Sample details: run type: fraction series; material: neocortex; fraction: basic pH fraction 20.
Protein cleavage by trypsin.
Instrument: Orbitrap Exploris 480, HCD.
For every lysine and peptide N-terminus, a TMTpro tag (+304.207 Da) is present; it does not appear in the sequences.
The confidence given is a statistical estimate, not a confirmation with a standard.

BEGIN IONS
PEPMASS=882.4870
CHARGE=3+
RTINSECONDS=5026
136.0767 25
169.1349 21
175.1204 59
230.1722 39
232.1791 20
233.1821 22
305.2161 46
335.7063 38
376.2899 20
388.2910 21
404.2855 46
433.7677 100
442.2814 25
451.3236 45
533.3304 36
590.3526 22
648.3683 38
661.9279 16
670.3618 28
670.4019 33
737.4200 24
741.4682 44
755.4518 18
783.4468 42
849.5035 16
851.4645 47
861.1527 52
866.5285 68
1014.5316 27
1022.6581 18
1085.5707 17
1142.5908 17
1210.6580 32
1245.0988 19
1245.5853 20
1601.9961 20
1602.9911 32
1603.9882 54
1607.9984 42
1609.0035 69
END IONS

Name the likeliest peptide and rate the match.
VEGFNYAGM[Oxidation]GNSTNKK
Match confidence: firm, 99%

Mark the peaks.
{"precursor-CH4SO^3": 861.15, "b5": 851.46, "b1": 404.29, "intact tag": 305.22, "y1": 451.32, "b2": 533.33, "y7-NH3^2": 670.40, "b6": 1014.53, "imm. Y": 136.08, "b4": 737.42, "b3": 590.35, "a1": 376.29, "b8": 1142.59, "b7": 1085.57}

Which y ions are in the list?
y1.

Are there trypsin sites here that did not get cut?
1 found, after K15.

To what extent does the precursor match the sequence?
Theoretical m/z 882.4773; mass error +11.0 ppm.

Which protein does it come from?
ATP-dependent RNA helicase A (Dhx9, O70133), residues 40 to 55.